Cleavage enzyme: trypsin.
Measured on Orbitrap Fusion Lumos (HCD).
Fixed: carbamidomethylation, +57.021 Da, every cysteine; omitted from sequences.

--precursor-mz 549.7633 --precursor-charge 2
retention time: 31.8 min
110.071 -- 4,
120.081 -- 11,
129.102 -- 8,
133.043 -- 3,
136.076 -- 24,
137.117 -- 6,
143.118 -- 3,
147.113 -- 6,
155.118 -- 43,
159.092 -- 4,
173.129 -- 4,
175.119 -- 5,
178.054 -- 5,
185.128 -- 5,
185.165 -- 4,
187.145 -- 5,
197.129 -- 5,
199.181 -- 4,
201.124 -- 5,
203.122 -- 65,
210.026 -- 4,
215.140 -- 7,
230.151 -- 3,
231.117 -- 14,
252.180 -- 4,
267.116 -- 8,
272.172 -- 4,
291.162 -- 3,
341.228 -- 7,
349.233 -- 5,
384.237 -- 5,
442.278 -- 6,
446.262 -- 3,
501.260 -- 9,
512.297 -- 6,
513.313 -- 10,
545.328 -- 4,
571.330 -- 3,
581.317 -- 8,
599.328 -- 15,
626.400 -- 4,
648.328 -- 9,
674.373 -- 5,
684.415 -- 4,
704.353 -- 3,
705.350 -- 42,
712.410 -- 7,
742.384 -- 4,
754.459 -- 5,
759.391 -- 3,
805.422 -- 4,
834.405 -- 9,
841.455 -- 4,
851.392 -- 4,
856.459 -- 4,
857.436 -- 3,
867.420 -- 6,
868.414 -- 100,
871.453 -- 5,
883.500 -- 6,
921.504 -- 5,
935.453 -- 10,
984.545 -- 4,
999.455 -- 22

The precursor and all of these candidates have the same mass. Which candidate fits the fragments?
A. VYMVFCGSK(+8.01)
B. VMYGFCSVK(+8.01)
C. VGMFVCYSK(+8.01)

B, which is VMYGFCSVK(+8.01). Series b and y, matched ions: 2 for A, 7 for B and 1 for C.

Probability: 0.99
Ions assigned: 341.228 -> y3, 501.260 -> y4, 648.328 -> y5, 705.350 -> y6, 868.414 -> y7, 999.455 -> y8, 231.117 -> b2, 137.117 -> y1-H2O, 851.392 -> y7-NH3, 203.122 -> a2, 120.081 -> imm F, 133.043 -> imm C(cam), 136.076 -> imm Y